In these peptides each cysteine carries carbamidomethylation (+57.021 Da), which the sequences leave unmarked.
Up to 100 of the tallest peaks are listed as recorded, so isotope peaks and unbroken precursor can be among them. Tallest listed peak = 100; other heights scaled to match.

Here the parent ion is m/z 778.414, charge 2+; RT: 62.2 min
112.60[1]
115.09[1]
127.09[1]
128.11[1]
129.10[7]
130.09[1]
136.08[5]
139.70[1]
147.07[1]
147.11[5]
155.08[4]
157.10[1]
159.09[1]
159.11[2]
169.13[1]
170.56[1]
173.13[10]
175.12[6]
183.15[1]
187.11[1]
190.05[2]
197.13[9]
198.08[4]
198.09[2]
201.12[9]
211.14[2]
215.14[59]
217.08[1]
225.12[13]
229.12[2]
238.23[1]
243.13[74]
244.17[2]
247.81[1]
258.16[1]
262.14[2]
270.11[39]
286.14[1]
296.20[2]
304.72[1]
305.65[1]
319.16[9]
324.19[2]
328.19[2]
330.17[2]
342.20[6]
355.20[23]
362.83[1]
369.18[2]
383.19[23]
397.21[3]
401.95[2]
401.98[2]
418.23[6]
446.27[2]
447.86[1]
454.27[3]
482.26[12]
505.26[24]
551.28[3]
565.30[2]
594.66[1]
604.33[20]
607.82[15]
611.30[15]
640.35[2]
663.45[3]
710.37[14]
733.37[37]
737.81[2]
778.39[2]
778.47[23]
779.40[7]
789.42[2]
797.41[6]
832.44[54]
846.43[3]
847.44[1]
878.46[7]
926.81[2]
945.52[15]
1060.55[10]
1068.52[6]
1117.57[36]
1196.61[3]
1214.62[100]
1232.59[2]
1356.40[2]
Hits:
1. ELVPGDIVEVSVGDK (very high)
Molecular formula: C68H114N16O25
Monoisotopic mass: 1554.8141 Da
Bonds covered: 13 of 14
Peak annotations:
- internal PG-CO, 127.09
- y1-H2O, 129.10
- y1-NH3, 130.09
- y1, 147.11
- internal PG, 155.08
- internal VG, 157.10
- internal VS-CO, 159.11
- internal VP-CO, 169.13
- internal VS, 187.11
- internal VP, 197.13
- internal DI-CO, 201.12
- a2, 215.14
- b2-H2O, 225.12
- internal DI, 229.12
- b2, 243.13
- y2, 262.14
- internal PGD, 270.11
- internal GDI, 286.14
- y3, 319.16
- b3-H2O, 324.19
- internal DIV, 328.19
- b3, 342.20
- internal PGDI, 383.19
- y4, 418.23
- internal PGDIV, 482.26
- y5, 505.26
- y6, 604.33
- y12 2+, 607.82
- b6, 611.30
- y7, 733.37
- y8, 832.44
- y9, 945.52
- y10, 1060.55
- y11, 1117.57
- y12-H2O, 1196.61
- y12, 1214.62

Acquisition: This one is from Schistosoma mansoni. The sample: material: esophageal fragment of adult worm; time: adult, 45 days after mouse infection. The enzyme used for digestion was trypsin. For these measurements the instrument was Q Exactive HF.